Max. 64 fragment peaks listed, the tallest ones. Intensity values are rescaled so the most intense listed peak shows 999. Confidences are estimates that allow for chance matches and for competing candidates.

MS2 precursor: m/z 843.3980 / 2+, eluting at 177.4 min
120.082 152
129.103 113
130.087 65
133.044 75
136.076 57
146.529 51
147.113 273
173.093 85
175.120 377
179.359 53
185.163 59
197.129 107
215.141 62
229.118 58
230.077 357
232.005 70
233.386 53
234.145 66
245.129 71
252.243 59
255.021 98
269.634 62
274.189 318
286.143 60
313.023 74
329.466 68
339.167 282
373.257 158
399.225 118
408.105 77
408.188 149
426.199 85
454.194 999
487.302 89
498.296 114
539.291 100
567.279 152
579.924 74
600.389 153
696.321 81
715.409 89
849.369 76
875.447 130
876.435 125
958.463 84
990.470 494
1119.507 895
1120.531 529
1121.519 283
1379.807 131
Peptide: (-17.03)-QLNDIEDC(+57.02)DLNVVR
ID confidence: 0.99
Alternative assignments: none found
PTMs: cyclisation to pyroglutamate on the N-terminus and carbamidomethylation on C8
Monoisotopic mass: 1684.7726 Da
Species: Homo sapiens
Neutral mass: 1684.781 Da
Order taken from the database: Q1-N3
Identified fragments: 454.194 (b4) | 1119.507 (y9) | 990.470 (y8) | 175.120 (y1) | 230.077 (int. ND) | 274.189 (y2) | 339.167 (b3) | 373.257 (y3) | 600.389 (y5) | 567.279 (b5) | 875.447 (y7) | 197.129 (a2) | 487.302 (y4) | 715.409 (y6) | 426.199 (a4) | 696.321 (b6) | 133.044 (immonium C(cam)) | 229.118 (int. DI)

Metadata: Material from Homo sapiens was analysed. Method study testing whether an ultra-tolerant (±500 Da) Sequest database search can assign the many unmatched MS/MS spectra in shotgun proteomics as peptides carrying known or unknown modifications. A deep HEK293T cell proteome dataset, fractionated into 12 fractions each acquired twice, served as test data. Enzyme used for proteolysis: trypsin. How were the ions fragmented? By HCD.